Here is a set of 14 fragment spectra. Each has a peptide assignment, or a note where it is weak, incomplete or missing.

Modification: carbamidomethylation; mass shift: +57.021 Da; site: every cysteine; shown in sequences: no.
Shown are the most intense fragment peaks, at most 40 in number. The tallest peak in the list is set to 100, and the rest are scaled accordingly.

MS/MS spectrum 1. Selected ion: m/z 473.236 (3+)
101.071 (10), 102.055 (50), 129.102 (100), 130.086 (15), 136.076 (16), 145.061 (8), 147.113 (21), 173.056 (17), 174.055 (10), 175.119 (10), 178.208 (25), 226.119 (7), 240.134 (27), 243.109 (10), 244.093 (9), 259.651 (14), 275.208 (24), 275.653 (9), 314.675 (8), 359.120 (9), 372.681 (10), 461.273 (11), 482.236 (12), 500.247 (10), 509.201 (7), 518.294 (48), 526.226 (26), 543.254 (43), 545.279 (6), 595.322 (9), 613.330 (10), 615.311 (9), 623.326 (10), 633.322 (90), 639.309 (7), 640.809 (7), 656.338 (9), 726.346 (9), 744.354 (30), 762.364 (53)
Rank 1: [Acetyl]-EKQN[Deamidated]IEN[Deamidated]GGEKK
How sure: toss-up
Other possibilities: [Acetyl]-EKQNIEN[Deamidated]GGEKK picked at isotope +1 (long shot); [Acetyl]-EKQ[Deamidated]NIEN[Deamidated]GGEKK (long shot)
Peak identities (best match):
* 147.11 = y1
* 275.21 = y2
* 461.27 = y4
* 518.29 = y5
* 259.65 = y5++
* 633.32 = y6
* 762.36 = y7
* 129.10 = y1-H2O
* 130.09 = y1-NH3
* 615.31 = y6-H2O
* 744.35 = y7-H2O
* 372.68 = y7-H2O++
* 145.06 = int(N[Deamidated]G-CO)
* 173.06 = int(N[Deamidated]G)
* 244.09 = int(QN[Deamidated])
* 359.12 = int(EN[Deamidated]GG)
* 101.07 = imm(Q)
* 102.06 = imm(E)

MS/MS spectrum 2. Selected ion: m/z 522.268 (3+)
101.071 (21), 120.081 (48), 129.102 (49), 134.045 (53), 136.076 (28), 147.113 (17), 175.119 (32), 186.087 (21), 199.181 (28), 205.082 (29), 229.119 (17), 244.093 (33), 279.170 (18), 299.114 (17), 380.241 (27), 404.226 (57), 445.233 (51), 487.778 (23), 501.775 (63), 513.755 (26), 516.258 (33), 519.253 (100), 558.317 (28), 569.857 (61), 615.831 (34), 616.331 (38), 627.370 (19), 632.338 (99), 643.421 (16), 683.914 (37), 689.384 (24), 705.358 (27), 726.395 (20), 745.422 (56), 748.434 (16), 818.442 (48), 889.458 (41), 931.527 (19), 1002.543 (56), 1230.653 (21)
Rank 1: KYSHPLYLLN[Deamidated]QAD picked at isotope +2
How sure: near certain
Calculated monoisotopic mass: 1561.7777 Da
Share of listed intensity explained: 36%
Backbone bonds with an ion: 8 of 12
Peak identities:
* 134.05 = y1
* 205.08 = y2
* 516.26 = b4
* 726.40 = b6
* 889.46 = b7
* 445.23 = b7++
* 1002.54 = b8
* 501.78 = b8++
* 558.32 = b9++
* 1230.65 = b10
* 615.83 = b10++
* 101.07 = imm(Q)
* 136.08 = imm(Y)
* 616.33 = b10++ isotope

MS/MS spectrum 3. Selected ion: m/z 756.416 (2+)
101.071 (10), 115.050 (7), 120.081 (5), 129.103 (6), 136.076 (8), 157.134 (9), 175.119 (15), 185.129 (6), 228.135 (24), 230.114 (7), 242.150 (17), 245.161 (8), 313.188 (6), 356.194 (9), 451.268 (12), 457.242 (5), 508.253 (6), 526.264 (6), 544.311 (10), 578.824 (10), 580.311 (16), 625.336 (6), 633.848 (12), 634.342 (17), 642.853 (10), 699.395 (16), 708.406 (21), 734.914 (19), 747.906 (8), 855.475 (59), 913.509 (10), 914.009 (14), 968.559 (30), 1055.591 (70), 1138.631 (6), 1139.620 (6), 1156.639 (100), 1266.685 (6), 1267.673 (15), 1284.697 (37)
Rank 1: [Acetyl]-ALQTSIFKEYIR picked at isotope +1
How sure: very likely
Calculated monoisotopic mass: 1509.8191 Da
Share of listed intensity explained: 78%
Backbone bonds with an ion: 10 of 11
Peak identities:
* 175.12 = y1
* 451.27 = y3
* 580.31 = y4
* 708.41 = y5
* 855.48 = y6
* 968.56 = y7
* 1055.59 = y8
* 1156.64 = y9
* 578.82 = y9++
* 1284.70 = y10
* 642.85 = y10++
* 699.40 = y11++
* 1138.63 = y9-H2O
* 1139.62 = y9-NH3
* 1266.69 = y10-H2O
* 1267.67 = y10-NH3
* 633.85 = y10-H2O++
* 634.34 = y10-NH3++
* 913.51 = b8-H2O
* 230.11 = int(QT)
* 242.15 = int(LQ)
* 101.07 = imm(Q)
* 120.08 = imm(F)
* 136.08 = imm(Y)

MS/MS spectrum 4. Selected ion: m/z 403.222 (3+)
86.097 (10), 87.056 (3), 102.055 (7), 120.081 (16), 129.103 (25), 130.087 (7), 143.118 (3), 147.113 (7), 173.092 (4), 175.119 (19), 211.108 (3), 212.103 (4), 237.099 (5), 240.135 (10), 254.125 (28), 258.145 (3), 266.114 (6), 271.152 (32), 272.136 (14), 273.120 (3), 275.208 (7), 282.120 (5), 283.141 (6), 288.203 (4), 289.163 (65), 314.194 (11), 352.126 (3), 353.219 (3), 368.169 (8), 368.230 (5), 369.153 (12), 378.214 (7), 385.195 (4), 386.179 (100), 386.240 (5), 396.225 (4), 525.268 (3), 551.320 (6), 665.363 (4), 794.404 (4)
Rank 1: [Acetyl]-QKIENFEKK picked at isotope +2
How sure: very likely
Calculated monoisotopic mass: 1204.6452 Da
Share of listed intensity explained: 28%
Backbone bonds with an ion: 5 of 8
Peak identities:
* 147.11 = y1
* 275.21 = y2
* 551.32 = y4
* 665.36 = y5
* 794.40 = y6
* 271.15 = b4++
* 129.10 = y1-H2O
* 130.09 = y1-NH3
* 386.24 = y3-H2O
* 86.10 = imm(L/I)
* 87.06 = imm(N)
* 102.06 = imm(E)
* 120.08 = imm(F)

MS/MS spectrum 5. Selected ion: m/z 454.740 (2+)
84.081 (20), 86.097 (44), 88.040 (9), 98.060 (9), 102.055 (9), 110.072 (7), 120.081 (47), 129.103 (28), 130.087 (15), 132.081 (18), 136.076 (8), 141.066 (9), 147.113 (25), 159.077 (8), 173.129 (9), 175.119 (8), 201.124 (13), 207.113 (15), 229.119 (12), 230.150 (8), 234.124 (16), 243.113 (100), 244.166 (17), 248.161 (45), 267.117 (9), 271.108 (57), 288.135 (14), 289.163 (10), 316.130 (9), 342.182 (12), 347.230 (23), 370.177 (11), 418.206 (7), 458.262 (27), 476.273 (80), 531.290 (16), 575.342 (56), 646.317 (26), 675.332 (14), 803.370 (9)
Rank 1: none found

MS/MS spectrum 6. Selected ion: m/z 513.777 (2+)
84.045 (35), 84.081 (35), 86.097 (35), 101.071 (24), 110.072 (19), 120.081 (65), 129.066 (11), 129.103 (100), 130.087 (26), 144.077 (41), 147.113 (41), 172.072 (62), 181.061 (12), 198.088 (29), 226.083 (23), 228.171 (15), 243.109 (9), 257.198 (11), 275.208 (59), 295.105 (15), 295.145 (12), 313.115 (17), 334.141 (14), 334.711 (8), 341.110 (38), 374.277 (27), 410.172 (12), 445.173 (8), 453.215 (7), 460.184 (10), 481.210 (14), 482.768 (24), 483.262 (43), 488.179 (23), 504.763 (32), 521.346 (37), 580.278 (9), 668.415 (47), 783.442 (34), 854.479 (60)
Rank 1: [Acetyl]-QADFFVKK picked at isotope +2
How sure: likely
Other possibilities: [Acetyl]-Q[Deamidated]ADFFVKK picked at isotope +1 (long shot)
Peak identities (best match):
* 147.11 = y1
* 275.21 = y2
* 374.28 = y3
* 521.35 = y4
* 668.42 = y5
* 334.71 = y5++
* 783.44 = y6
* 854.48 = y7
* 129.10 = y1-H2O
* 130.09 = y1-NH3
* 257.20 = y2-H2O
* 334.14 = int(ADF)
* 410.17 = int(DFF)
* 481.21 = int(ADFF)
* 84.05 = imm(Q-NH3)
* 84.08 = imm(K-NH3)
* 101.07 = imm(Q)
* 120.08 = imm(F)

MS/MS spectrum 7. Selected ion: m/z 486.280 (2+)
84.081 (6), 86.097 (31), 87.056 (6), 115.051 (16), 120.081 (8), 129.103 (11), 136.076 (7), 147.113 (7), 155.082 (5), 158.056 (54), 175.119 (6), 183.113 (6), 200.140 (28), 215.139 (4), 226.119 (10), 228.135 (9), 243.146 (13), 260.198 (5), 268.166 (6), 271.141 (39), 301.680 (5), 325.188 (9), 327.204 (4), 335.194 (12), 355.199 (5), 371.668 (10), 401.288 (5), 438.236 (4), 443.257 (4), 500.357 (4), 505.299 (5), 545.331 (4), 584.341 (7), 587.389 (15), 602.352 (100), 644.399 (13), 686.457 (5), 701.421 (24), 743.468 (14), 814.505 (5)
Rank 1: [Acetyl]-NIVPGISTK picked at isotope +1
How sure: toss-up
Other possibilities: [Acetyl]-N[Deamidated]IVPGISTK (toss-up)
Peak identities (best match):
* 147.11 = y1
* 335.19 = y3
* 505.30 = y5
* 602.35 = y6
* 301.68 = y6++
* 701.42 = y7
* 814.51 = y8
* 129.10 = y1-H2O
* 584.34 = y6-H2O
* 268.17 = int(PGI)
* 355.20 = int(PGIS)
* 84.08 = imm(K-NH3)
* 86.10 = imm(L/I)
* 87.06 = imm(N)

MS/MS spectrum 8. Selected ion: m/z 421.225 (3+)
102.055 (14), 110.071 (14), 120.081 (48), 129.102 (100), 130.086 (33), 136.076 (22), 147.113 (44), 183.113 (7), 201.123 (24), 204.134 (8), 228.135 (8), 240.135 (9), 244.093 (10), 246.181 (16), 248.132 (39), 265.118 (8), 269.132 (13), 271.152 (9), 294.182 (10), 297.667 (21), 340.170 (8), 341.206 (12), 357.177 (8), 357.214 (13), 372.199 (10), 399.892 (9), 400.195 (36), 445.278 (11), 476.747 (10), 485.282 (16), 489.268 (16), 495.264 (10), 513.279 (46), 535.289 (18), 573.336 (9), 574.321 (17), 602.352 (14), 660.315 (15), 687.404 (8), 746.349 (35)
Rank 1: NREIM[Oxidation]LNEVK
How sure: near certain
Calculated monoisotopic mass: 1260.6496 Da
Share of listed intensity explained: 55%
Backbone bonds with an ion: 7 of 9
Peak identities:
* 147.11 = y1
* 246.18 = y2
* 489.27 = y4
* 602.35 = y5
* 271.15 = b2
* 400.20 = b3
* 513.28 = b4
* 660.32 = b5
* 129.10 = y1-H2O
* 130.09 = y1-NH3
* 357.21 = y3-H2O
* 495.26 = b4-H2O
* 372.20 = a3
* 485.28 = a4
* 399.89 = prec-CH4SO+++
* 228.14 = int(LN)
* 244.09 = int(NE)
* 357.18 = int(LNE)
* 102.06 = imm(E)

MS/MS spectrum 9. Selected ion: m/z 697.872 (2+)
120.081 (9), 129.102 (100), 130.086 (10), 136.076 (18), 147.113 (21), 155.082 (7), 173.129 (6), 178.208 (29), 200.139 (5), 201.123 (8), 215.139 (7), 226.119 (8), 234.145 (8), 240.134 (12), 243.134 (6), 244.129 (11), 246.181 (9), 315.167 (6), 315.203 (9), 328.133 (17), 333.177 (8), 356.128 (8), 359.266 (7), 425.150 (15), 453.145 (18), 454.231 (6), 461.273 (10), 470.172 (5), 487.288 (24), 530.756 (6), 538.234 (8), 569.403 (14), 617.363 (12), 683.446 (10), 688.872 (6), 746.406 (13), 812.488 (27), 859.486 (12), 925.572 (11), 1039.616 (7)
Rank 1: unidentified

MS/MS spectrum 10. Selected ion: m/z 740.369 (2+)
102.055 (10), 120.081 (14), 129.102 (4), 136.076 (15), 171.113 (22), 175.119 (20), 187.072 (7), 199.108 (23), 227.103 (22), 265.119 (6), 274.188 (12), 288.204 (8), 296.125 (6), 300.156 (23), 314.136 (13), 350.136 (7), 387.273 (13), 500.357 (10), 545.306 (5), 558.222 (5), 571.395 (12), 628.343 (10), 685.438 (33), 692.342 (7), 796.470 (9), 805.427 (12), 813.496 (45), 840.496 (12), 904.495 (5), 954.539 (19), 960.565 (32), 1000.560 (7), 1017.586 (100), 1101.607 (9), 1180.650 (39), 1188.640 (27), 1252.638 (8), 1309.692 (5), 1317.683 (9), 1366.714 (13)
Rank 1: PESFNVLM[Oxidation]QELR picked at isotope +1
How sure: near certain
Calculated monoisotopic mass: 1477.7235 Da
Share of listed intensity explained: 37%
Backbone bonds with an ion: 8 of 11
Peak identities:
* 175.12 = y1
* 288.20 = y2
* 545.31 = y4
* 692.34 = y5
* 805.43 = y6
* 904.50 = y7
* 1252.64 = y10
* 227.10 = b2
* 314.14 = b3
* 628.34 = y5-CH4SO
* 840.50 = y7-CH4SO
* 954.54 = y8-CH4SO
* 1101.61 = y9-CH4SO
* 1188.64 = y10-CH4SO
* 1317.68 = y11-CH4SO
* 296.13 = b3-H2O
* 558.22 = b5-NH3
* 199.11 = a2
* 102.06 = imm(E)
* 120.08 = imm(F)

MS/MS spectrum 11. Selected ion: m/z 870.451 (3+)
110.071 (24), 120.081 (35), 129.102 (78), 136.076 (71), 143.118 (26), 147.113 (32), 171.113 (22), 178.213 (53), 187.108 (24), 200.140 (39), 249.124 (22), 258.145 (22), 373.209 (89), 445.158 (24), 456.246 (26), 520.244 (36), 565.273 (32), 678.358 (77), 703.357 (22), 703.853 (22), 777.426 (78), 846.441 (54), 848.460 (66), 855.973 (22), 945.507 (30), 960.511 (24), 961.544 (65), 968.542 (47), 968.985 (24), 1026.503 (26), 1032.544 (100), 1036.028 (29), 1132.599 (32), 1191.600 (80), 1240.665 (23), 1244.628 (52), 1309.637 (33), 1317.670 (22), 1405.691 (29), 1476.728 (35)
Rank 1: AVEQHIVALDDVDAVSVNLVM[Oxidation]PEK picked at isotope +2
How sure: near certain
Calculated monoisotopic mass: 2606.3262 Da
Share of listed intensity explained: 71%
Backbone bonds with an ion: 16 of 23
Peak identities:
* 147.11 = y1
* 373.21 = y3
* 187.11 = y3++
* 520.24 = y4
* 846.44 = y7
* 945.51 = y8
* 1032.54 = y9
* 1317.67 = y12
* 171.11 = b2
* 565.27 = b5
* 678.36 = b6
* 777.43 = b7
* 848.46 = b8
* 961.54 = b9
* 1191.60 = b11
* 1405.69 = b13
* 703.36 = b13++
* 1476.73 = b14
* 129.10 = y1-H2O
* 258.15 = y2-H2O
* 456.25 = y4-CH4SO
* 968.54 = y9-CH4SO
* 143.12 = a2
* 445.16 = int(DDVD)
* 110.07 = imm(H)
* 703.85 = b13++ isotope

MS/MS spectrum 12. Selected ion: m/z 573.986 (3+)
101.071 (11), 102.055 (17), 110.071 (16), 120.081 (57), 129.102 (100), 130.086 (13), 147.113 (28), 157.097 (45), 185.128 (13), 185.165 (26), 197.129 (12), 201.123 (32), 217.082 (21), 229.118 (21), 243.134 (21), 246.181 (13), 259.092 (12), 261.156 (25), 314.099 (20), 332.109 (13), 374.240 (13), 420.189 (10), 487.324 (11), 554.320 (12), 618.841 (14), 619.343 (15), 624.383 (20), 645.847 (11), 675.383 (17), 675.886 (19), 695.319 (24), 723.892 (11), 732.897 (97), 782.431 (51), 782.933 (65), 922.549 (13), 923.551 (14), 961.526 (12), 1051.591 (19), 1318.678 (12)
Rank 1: [Acetyl]-LVDLEGRPFKEFVK picked at isotope +1
How sure: near certain
Calculated monoisotopic mass: 1717.9403 Da
Share of listed intensity explained: 55%
Backbone bonds with an ion: 8 of 13
Peak identities:
* 147.11 = y1
* 246.18 = y2
* 197.13 = y3++
* 554.32 = y9++
* 618.84 = y10++
* 675.38 = y11++
* 732.90 = y12++
* 782.43 = y13++
* 129.10 = y1-H2O
* 130.09 = y1-NH3
* 723.89 = y12-H2O++
* 102.06 = imm(E)
* 120.08 = imm(F)
* 619.34 = y10++ isotope
* 675.89 = y11++ isotope
* 782.93 = y13++ isotope

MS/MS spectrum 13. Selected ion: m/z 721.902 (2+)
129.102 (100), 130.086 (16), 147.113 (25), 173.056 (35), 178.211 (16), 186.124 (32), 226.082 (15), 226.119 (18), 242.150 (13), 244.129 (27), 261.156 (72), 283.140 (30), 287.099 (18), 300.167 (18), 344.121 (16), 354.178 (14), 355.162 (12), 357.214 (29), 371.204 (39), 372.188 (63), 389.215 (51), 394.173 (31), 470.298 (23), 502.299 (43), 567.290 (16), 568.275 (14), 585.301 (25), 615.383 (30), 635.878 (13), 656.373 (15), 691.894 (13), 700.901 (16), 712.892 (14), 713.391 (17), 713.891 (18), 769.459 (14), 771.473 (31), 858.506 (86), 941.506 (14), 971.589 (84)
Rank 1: [Acetyl]-EN[Deamidated]GKLSGVLIQNK
How sure: very likely
Calculated monoisotopic mass: 1441.7777 Da
Share of listed intensity explained: 70%
Backbone bonds with an ion: 8 of 12
Peak identities:
* 147.11 = y1
* 261.16 = y2
* 389.22 = y3
* 502.30 = y4
* 615.38 = y5
* 771.47 = y7
* 858.51 = y8
* 971.59 = y9
* 129.10 = y1-H2O
* 130.09 = y1-NH3
* 244.13 = y2-NH3
* 371.20 = y3-H2O
* 372.19 = y3-NH3
* 712.89 = prec-H2O++
* 713.39 = prec-NH3++
* 173.06 = int(N[Deamidated]G)
* 186.12 = int(GK)
* 242.15 = int(IQ)
* 357.21 = int(LSGV)
* 713.89 = prec-NH3++ isotope

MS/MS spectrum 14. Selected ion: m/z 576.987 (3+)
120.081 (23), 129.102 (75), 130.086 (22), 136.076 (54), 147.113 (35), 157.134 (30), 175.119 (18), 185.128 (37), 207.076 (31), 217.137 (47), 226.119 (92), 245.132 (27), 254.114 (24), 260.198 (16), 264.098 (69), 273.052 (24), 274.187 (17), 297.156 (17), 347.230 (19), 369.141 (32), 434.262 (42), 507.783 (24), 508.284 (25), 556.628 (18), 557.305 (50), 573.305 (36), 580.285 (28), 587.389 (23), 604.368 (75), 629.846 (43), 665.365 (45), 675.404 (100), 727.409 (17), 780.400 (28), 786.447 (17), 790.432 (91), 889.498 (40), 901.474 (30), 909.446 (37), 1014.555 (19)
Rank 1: no reliable match

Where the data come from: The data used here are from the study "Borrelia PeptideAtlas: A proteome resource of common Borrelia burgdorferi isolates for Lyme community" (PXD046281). The sample was taken from Borreliella burgdorferi. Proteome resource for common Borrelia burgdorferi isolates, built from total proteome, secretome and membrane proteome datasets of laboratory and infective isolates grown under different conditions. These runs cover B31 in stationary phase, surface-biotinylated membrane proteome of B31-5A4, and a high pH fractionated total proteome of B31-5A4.